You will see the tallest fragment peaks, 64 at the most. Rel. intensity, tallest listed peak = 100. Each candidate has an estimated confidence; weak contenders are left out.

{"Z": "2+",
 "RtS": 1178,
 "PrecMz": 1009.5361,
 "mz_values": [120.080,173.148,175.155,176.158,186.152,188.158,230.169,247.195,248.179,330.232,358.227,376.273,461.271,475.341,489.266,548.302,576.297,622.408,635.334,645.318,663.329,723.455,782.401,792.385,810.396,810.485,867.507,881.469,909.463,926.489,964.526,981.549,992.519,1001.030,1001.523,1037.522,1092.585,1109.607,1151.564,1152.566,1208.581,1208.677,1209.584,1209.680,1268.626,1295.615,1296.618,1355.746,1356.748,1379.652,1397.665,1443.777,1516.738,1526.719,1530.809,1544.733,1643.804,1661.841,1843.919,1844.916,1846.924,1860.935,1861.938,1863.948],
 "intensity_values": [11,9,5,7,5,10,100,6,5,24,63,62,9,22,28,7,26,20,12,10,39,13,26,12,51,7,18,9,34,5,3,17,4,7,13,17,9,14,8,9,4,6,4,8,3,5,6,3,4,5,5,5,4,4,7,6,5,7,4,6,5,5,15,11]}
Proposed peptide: (tmt)-QMSSFVQNGSTFVK(tmt)
P(correct): 0.99
Neutral mass: 2017.058 Da | Order not fixed by the main ion series: none
Peak identities:
  376.273 y1
  475.341 y2
  622.408 y3
  723.455 y4
  810.485 y5
  867.507 y6
  981.549 y7
  1109.607 y8
  1208.677 y9
  1355.746 y10
  358.227 b1
  489.266 b2
  576.297 b3
  663.329 b4
  810.396 b5
  909.463 b6
  1037.522 b7
  1151.564 b8
  1208.581 b9
  1295.615 b10
  964.526 y7-NH3
  1092.585 y8-NH3
  1643.804 y13-NH3
  645.318 b4-H2O
  792.385 b5-H2O
  330.232 a1
  461.271 a2
  548.302 a3
  635.334 a4
  782.401 a5
  881.469 a6
  1001.030 precursor-NH3^2+
  120.080 imm(F)
  230.169 cleaved tag
  1001.523 precursor-NH3^2+ 13C
  1152.566 b8 13C
  1209.584 b9 13C
  1209.680 y9 13C
  1296.618 b10 13C
  1356.748 y10 13C

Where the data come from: Proteolysis: trypsin. Precursor fragmentation: HCD.